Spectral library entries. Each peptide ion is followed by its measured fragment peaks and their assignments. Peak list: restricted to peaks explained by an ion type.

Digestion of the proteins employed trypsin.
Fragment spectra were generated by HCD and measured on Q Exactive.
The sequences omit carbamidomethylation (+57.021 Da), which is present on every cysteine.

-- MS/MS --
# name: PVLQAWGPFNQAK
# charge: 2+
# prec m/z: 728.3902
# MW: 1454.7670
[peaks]
- 101.071;3.9 <imm(Q)>
- 120.081;6.9 <imm(F)>
- 129.102;9.4 <y1-H2O>
- 130.086;3.7 <y1-NH3>
- 147.113;10.1 <y1>
- 159.092;3.6 <imm(W)>
- 169.133;78.8 <a2>
- 197.128;100.0 <b2>
- 200.102;4.7 <internal-QA>
- 214.155;3.4 <internal-LQ-CO>
- 218.149;8.3 <y2>
- 242.149;20.4 <internal-LQ>
- 310.212;34.4 <b3>
- 313.187;13.0 <internal-LQA>
- 329.181;3.9 <y3-NH3>
- 346.207;3.9 <y3>
- 386.183;3.2 <internal-QAW>
- 410.276;4.8 <a4>
- 420.260;2.9 <b4-H2O>
- 438.270;29.3 <b4>
- 443.224;3.5 <y4-NH3>
- 460.252;10.6 <y4>
- 481.314;7.7 <a5>
- 509.308;31.7 <b5>
- 630.335;3.1 <y11++>
- 667.393;6.9 <a6>
- 687.343;3.2 <y6-NH3>
- 695.389;10.2 <b6>
- 704.372;28.9 <y6>
- 719.877;4.6 <precursor-NH3++>
- 744.370;4.9 <y7-NH3>
- 752.408;6.6 <b7>
- 761.393;75.7 <y7>
- 930.442;4.4 <y8-NH3>
- 947.472;63.2 <y8>
- 1018.509;57.6 <y9>
- 1129.541;16.4 <y10-NH3>
- 1146.567;22.1 <y10>
- 1242.620;3.4 <y11-NH3>
- 1259.651;31.2 <y11>
Confidence: almost certain

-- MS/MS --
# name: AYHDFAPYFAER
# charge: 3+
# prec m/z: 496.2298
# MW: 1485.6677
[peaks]
- 110.072;19.3 <imm(H)>
- 120.081;100.0 <imm(F)>
- 136.076;37.5 <imm(Y)>
- 175.119;39.9 <y1>
- 375.199;34.0 <y3>
- 391.695;17.8 <y6++>
- 401.679;9.3 <b7++>
- 522.267;65.6 <y4>
- 634.258;16.1 <b5>
- 685.329;34.6 <y5>
- 705.296;38.7 <b6>
- 782.381;20.6 <y6>
Confidence: almost certain